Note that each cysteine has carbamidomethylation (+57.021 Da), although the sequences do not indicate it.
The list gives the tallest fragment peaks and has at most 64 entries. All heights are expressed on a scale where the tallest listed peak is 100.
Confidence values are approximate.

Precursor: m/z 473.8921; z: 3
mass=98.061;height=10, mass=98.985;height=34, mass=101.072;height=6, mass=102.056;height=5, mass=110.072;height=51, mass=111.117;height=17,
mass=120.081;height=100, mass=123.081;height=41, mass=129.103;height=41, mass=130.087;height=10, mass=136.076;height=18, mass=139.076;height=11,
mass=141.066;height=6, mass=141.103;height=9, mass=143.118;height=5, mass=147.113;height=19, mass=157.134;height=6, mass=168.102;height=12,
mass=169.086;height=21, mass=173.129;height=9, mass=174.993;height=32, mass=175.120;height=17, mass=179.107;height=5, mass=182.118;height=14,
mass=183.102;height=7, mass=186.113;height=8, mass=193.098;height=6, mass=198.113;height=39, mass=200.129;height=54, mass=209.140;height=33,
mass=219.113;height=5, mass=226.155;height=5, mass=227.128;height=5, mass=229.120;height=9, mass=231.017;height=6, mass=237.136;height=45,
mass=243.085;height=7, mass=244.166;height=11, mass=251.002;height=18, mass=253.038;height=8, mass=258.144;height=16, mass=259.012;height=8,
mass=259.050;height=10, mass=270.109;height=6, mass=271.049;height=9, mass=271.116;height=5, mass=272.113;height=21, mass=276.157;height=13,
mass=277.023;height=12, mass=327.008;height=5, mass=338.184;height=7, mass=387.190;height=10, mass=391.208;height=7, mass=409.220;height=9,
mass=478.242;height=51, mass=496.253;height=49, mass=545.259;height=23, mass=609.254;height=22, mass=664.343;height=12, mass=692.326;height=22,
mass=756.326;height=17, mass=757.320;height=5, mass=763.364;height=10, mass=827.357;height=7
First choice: HVTASPAFGM[Oxidation]EEK (prob. 0.99)
PTMs: oxidation on M10; Matched intensity: 52%; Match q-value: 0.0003; Taxon: Nitrospira moscoviensis; Order not fixed by the main ion series: H1-V2, G9-E11
Identified fragments:
102.06,imm E
110.07,imm H
120.08,imm F
129.10,y1-H2O
130.09,y1-NH3
147.11,y1
209.14,a2
219.11,internal AF
237.14,b2
258.14,y2-H2O
276.16,y2
338.18,b3
387.19,y3-H2O
391.21,b4-H2O
409.22,b4
478.24,b5-H2O
496.25,b5
545.26,y5-CH4SO
609.25,y5
664.34,b7
692.33,y6-CH4SO
756.33,y6
763.36,y7-CH4SO
827.36,y7

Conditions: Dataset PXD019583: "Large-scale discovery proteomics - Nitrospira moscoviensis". Sample source (organism): Nitrospira moscoviensis. Conditions of this sample: strain: M-1; genome: NZ_CP011801.1; material: cells; medium: NOB mineral salts medium with nitrite; setting: membrane bioreactor, steady state; extract: membrane protein fraction (DDM solubilised). Cleavage enzyme: trypsin. The mass spectrometer was Q Exactive.